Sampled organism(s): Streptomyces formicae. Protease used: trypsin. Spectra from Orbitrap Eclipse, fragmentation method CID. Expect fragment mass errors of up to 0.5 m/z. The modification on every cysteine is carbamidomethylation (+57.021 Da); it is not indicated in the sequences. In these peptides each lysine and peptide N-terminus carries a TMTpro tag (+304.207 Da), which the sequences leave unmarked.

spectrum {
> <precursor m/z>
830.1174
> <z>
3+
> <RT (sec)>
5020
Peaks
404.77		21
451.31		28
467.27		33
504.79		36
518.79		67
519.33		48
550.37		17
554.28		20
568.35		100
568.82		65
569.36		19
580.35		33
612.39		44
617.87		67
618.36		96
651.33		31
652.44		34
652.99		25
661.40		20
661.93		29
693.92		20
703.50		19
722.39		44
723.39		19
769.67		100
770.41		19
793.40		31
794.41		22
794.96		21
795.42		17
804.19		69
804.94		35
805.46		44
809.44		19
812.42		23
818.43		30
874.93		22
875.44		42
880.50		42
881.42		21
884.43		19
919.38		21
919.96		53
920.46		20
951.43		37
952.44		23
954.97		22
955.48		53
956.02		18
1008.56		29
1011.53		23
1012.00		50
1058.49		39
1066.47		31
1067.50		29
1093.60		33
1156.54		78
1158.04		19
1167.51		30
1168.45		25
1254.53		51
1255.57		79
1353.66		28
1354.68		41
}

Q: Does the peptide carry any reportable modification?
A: No modifications to list.

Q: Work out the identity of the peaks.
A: 404.77 b5^2+; 467.27 y3; 518.79 b7^2+; 568.35 b8^2+; 580.35 y4; 612.39 b3; 617.87 b9^2+; 651.33 y5; 661.40 b10^2+; 722.39 y6; 723.39 y6 isotope; 769.67 b12^2+; 793.40 y7; 804.94 b13^2+; 880.50 y8; 881.42 y8 isotope; 884.43 b15^2+; 919.96 b16^2+; 951.43 y9; 952.44 y9 isotope; 955.48 b17^2+; 1012.00 b18^2+; 1066.47 y10; 1158.04 b20^2+; 1167.51 y11; 1168.45 y11 isotope; 1254.53 y12; 1353.66 y13

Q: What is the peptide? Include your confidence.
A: GLHPVLDVVSTDASAAALYER (confidence 99%)

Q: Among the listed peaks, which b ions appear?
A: b3, b5, b7, b8, b9, b10, b12, b13, b15, b16, b17, b18 and b20.

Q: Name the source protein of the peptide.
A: N-acetyltransferase domain-containing protein (KY5_3912c, A0A291QAV0), residues 135 to 155.

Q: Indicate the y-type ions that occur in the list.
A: y3, y4, y5, y6, y7, y8, y9, y10, y11, y12 and y13.

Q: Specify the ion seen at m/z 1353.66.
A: Ion y13 is the peak at m/z 1353.66: the last 13 residues (VSTDASAAALYER), charge 1+.